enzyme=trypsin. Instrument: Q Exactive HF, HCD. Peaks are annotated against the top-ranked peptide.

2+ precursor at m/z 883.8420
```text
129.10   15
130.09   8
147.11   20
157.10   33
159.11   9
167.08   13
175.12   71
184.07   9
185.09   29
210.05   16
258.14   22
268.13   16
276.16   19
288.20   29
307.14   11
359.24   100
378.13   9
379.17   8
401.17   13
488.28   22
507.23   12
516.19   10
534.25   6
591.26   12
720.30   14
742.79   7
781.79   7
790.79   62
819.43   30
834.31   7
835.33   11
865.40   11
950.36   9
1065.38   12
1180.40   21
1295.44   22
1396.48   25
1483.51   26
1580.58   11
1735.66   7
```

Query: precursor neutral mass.
1765.669 Da, where the mass equals 2 times (m/z − 1.00728).

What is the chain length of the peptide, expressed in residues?
16 amino acid residues.

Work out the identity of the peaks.
147.11 (y1), 276.16 (y2), 534.25 (y4), 591.26 (y5), 720.30 (y6), 835.33 (y7), 950.36 (y8), 1065.38 (y9), 1180.40 (y10), 1295.44 (y11), 1396.48 (y12), 1483.51 (y13), 1580.58 (y14), 790.79 (y14++), 834.31 (y15++), 129.10 (y1-H2O), 130.09 (y1-NH3), 258.14 (y2-H2O), 781.79 (y14-H2O++), 159.11 (a2), 157.10 (int(SP-CO)), 167.08 (int(SP-H2O)), 185.09 (int(SP)), 401.17 (int(PSTD)), 516.19 (int(PSTDD))

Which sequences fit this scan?
VSPSTDDDDDEGEEEK
Probability: 99%

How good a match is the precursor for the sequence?
theoretical_mz=883.8398; error=+2.5 ppm.

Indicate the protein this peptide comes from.
Ceramide synthase hyl-1 (hyl-1, G5ED45, Caenorhabditis elegans), residues 339 to 354.

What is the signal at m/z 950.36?
Ion y8 is the peak at m/z 950.36: the last 8 residues (DDEGEEEK), charge 1+.

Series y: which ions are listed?
y1, y2, y4, y5, y6, y7, y8, y9, y10, y11, y12, y13, y14 and y15.